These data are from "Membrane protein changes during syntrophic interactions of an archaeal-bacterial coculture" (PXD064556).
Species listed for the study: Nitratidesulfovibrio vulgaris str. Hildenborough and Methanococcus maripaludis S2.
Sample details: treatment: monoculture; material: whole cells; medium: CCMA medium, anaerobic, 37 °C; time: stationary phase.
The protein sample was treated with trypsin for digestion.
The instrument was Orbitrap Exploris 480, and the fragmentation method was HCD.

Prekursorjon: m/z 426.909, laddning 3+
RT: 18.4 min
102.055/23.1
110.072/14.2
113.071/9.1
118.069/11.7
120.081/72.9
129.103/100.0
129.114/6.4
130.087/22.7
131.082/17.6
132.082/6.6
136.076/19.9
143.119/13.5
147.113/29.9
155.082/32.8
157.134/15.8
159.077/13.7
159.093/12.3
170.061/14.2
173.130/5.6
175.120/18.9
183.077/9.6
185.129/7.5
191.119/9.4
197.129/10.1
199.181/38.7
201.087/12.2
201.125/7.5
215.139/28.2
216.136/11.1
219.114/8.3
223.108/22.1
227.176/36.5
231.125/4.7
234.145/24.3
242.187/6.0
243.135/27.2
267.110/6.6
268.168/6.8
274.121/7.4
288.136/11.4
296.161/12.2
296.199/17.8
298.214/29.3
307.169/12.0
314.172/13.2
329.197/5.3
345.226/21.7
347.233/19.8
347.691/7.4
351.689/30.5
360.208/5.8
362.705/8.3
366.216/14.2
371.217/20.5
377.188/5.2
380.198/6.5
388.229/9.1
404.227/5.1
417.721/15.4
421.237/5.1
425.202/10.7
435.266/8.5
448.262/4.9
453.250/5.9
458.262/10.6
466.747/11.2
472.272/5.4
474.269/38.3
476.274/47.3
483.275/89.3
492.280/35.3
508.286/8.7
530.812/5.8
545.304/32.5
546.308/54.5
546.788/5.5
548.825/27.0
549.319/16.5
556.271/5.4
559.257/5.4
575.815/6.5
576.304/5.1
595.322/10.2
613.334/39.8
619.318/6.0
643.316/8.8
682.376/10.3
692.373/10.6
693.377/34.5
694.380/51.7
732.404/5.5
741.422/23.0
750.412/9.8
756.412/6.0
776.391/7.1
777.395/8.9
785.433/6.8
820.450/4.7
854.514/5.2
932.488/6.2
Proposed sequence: (pyro)-QALEIKHEISK
Confidence: 0.99
Modifications: cyclisation to pyroglutamate on the N-terminus
Chemical formula: C57H95N15O18
Calculated mass: 1277.6980 Da
Explained intensity: 41%
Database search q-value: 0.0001
Taxon: Methanococcus maripaludis
Precursor neutral mass: 1277.705 Da
Assignments:
m/z 147.113: y1
m/z 234.145: y2
m/z 347.233: y3
m/z 476.274: y4
m/z 613.334: y5
m/z 307.169: y5^2
m/z 741.422: y6
m/z 371.217: y6^2
m/z 854.514: y7
m/z 492.280: y8^2
m/z 548.825: y9^2
m/z 366.216: y9^3
m/z 183.077: b2
m/z 296.161: b3
m/z 425.202: b4
m/z 932.488: b8
m/z 466.747: b8^2
m/z 129.103: y1-18
m/z 130.087: y1-17
m/z 216.136: y2-18
m/z 458.262: y4-18
m/z 595.322: y5-18
m/z 362.705: y6-17^2
m/z 483.275: y8-18^2
m/z 785.433: b7-18
m/z 155.082: a2
m/z 268.168: a3
m/z 421.237: precursor-17^3
m/z 314.172: int ALE
m/z 508.286: int EIKH
m/z 102.055: Imm-E
m/z 110.072: Imm-H
Likely also present: GTFAEGLR (2+), giving b2 159.077, y1 175.120, y3 345.226, y4 474.269, y5 545.304, y6 692.373